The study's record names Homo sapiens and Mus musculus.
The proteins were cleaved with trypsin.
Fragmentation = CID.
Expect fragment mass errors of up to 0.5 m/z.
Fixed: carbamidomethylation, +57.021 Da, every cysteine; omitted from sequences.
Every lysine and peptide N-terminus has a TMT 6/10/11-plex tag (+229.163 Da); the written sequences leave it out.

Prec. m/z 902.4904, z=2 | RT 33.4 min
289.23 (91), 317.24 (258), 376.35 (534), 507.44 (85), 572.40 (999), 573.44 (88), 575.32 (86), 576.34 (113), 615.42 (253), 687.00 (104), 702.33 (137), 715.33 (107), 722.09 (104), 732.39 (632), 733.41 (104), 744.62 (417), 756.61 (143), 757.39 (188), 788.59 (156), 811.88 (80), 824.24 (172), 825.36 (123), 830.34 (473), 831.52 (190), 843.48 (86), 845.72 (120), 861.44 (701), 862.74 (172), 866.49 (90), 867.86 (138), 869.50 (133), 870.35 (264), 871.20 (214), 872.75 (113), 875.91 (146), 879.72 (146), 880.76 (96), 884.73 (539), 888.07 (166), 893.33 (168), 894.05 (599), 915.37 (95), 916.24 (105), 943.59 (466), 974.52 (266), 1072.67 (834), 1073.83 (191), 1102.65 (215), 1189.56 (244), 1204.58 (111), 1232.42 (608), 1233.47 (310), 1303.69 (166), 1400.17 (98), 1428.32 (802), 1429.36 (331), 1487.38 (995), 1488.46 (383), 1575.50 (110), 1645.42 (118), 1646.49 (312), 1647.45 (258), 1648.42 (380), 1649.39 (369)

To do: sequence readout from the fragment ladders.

For the precursor at m/z 902.4904 in charge state 2+, the neutral mass is 1802.966 Da.

y series from the C-terminal end, starting value H2O + H+ (19.018):
y1 376.35: +357.33 = K(+229.16)
y3 572.40: +196.05 = a gap that fits P + V (order open)
y4 732.39: +159.99 = C(+57.02)
y5 861.44: +129.05 = E
y6 974.52: +113.08 = L/I
y7 1102.65: +128.13 = Q
y8 1189.56: +86.91 = S
y9 1303.69: +114.13 = N
From the last y ion up to MH+: 500.28 = a gap that fits D + R, after taking off the terminal +229.16 (order open)

Take a proton (1.007) as the start and read the b series from the N-terminus:
b1 317.24: +316.23 = S with the terminal +229.16
b? 615.42: +298.18 = a stretch that the mass alone does not identify
b? 702.33: +86.91 = S
b? 830.34: +128.01 = Q
b? 943.59: +113.25 = L/I
b? 1072.67: +129.08 = E
b? 1232.42: +159.75 = C(+57.02)
From: last b ion; to: whole peptide (MH+ - H2O); difference: 553.54 = a stretch that the mass alone does not identify

Across the two ladders, b 317.24 to the complement of y 1303.69: 184.05 = a gap that fits A + L/I, or P + S (order open)

Reading, N- to C-terminus: S{184.05}NSQLEC{196.05}K (unresolved stretches are given as masses). Read L as L or I.

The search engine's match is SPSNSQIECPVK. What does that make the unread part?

PS weighs 184.085, for the gap of 184.05.
PV weighs 196.121, for the gap of 196.05.
Calculated mass 1802.960 Da; observed 1802.966 Da.

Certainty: 0.99
Peak labels:
mz,ion
289.23,a1
317.24,b1
376.35,y1
572.40,y3
573.44,y3 M+1
615.42,b4
687.00,y10-H2O^2
702.33,b5
715.33,y4-NH3
732.39,y4
733.41,y4 M+1
744.62,y11^2
830.34,b6
831.52,b6 M+1
843.48,y5-H2O
861.44,y5
893.33,p-H2O^2
943.59,b7
974.52,y6
1072.67,b8
1073.83,b8 M+1
1102.65,y7
1189.56,y8
1204.58,a9
1232.42,b9
1233.47,b9 M+1
1303.69,y9